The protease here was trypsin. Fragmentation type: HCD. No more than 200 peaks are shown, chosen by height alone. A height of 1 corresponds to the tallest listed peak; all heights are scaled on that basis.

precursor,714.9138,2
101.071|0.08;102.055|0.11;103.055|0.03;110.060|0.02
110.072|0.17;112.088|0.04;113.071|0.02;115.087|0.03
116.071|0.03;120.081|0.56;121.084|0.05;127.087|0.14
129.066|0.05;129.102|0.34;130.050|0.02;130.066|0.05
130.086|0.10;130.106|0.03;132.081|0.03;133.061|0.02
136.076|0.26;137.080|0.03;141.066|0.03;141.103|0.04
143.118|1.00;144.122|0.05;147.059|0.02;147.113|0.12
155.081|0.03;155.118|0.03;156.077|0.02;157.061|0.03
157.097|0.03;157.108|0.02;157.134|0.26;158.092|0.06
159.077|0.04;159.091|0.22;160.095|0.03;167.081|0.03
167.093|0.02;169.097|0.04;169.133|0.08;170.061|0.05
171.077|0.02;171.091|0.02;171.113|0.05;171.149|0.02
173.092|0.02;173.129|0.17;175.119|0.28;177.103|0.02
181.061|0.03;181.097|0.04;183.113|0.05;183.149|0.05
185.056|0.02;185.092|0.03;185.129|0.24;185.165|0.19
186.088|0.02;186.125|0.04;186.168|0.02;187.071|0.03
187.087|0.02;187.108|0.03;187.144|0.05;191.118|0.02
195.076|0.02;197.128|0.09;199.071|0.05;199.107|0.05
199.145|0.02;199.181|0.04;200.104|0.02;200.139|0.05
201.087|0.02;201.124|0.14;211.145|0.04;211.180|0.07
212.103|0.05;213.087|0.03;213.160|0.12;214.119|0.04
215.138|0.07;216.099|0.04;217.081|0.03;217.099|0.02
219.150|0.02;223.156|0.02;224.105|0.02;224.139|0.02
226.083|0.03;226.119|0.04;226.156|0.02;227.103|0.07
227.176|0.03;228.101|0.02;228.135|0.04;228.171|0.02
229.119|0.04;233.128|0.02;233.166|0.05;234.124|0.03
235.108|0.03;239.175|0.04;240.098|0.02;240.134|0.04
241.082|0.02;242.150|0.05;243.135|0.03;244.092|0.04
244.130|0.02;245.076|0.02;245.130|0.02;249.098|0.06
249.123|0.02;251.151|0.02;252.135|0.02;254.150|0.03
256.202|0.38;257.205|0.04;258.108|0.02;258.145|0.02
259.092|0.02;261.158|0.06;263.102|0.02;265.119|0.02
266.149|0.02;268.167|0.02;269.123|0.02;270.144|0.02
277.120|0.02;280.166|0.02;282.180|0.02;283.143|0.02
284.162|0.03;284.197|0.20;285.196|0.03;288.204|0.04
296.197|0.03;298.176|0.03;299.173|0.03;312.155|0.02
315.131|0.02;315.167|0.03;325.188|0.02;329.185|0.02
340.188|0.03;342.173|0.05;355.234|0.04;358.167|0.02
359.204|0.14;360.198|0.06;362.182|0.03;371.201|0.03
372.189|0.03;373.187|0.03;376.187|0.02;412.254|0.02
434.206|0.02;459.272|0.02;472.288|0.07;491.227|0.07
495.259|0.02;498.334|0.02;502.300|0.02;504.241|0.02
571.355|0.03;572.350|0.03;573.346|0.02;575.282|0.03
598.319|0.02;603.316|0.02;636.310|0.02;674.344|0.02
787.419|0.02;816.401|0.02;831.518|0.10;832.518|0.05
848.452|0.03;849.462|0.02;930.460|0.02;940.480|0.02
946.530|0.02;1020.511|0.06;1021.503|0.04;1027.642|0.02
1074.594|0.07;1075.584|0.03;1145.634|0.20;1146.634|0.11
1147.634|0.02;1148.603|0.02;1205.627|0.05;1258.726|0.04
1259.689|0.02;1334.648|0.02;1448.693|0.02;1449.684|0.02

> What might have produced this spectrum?
[Carbamidomethyl]-IIAGADFIVIPSR
Probability: 85%
Competing matches: something else, probability 15%

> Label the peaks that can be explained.
y1+ 175.119 | y3+ 359.204 | y4+ 472.288 | y5+ 571.355 | y7+ 831.518 | y8+ 946.530 | y10+ 1074.594 | y11+ 1145.634 | y12+ 1258.726 | b1+ 171.113 | b2+ 284.197 | b3+ 355.234 | b4+ 412.254 | b6+ 598.319 | y1-H2O+ 157.108 | y1-NH3+ 158.092 | y3-NH3+ 342.173 | a1+ 143.118 | a2+ 256.202 | int. AGA 200.104 | int. IAG 242.150 | int. GAD 244.092 | int. IPS-H2O 280.166 | int. IPS 298.176 | int. AGAD 315.131 | int. DFI 376.187 | R-NH3 immonium 112.088 | F immonium 120.081 | F immonium isotope 121.084 | a1+ isotope 144.122 | a2+ isotope 257.205 | y7+ isotope 832.518 | y11+ isotope 1146.634 | y11+ 2nd isotope 1147.634

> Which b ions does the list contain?
b1, b2, b3, b4 and b6.